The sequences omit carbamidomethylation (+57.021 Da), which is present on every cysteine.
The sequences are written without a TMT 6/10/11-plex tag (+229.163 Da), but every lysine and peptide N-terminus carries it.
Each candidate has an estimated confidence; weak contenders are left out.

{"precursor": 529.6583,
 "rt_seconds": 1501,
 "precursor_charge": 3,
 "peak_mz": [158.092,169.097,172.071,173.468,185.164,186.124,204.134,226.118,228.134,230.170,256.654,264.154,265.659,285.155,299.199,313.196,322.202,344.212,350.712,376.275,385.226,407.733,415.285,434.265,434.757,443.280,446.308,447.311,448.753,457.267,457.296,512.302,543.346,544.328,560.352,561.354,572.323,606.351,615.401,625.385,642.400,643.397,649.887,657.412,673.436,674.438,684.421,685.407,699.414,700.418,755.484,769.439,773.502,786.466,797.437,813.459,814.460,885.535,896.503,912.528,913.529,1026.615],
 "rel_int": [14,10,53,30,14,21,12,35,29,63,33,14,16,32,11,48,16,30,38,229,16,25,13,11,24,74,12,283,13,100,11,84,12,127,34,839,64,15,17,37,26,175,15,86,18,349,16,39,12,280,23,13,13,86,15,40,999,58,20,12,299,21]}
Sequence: NVSLGNVLNAK
Estimated confidence: almost certain, 99%
Elemental formula: C64[13C]8H125N17[15N]2O20
Explained intensity: 84%
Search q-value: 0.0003
Source protein: Dipeptidyl peptidase 3 (CTHT_0009590, G0S0D1)
Protein positions: 405-415
Species: Chaetomium thermophilum
Measured neutral mass: 1585.953 Da
Stretches of unproven order: S3-L4
Labelled peaks: GN internal (172.071), LN internal (228.134), cleaved tag (230.170), LGN internal (285.155), b1 (344.212), y1 (376.275), a2 (415.285), b2 (443.280), y2 (447.311), b3-H2O (512.302), y3-H2O (543.346), y3-NH3 (544.328), y3 (561.354), a4 (615.401), b4-H2O (625.385), b4 (643.397), y4-NH3 (657.412), y4 (674.438), b5 (700.418), y5 (773.502), a6 (786.466), b6-NH3 (797.437), b6 (814.460), a7 (885.535), b7-NH3 (896.503), b7 (913.529), b8 (1026.615)

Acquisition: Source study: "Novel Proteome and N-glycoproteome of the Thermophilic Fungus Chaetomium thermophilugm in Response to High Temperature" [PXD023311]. Organism of origin: Thermochaetoides thermophila. The sample: strain: CGMCC 3.17990; material: mycelium; medium: CCM medium; time: 3 days growth; temperature: 30, 50 and 55 °C mixed in one TMT set; fraction: 7. Proteins were proteolysed with trypsin. The mass spectrometer used was Q Exactive Plus, with HCD as the fragmentation method.